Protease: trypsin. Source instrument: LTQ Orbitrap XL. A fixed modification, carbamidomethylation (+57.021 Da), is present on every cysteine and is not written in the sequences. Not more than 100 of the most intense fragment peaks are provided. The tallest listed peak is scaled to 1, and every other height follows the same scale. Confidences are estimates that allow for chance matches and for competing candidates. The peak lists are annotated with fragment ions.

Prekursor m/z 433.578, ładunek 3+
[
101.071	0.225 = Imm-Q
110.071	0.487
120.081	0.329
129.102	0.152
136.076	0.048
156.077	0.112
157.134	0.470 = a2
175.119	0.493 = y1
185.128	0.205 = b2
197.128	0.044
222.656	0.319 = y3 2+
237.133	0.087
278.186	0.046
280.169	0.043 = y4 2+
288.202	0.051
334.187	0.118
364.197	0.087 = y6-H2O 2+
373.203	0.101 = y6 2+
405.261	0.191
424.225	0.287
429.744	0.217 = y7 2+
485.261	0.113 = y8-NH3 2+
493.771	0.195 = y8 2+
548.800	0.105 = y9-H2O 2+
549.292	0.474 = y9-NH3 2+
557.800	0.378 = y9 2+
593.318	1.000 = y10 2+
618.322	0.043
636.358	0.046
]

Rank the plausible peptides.
IAQQLADDIRR 99%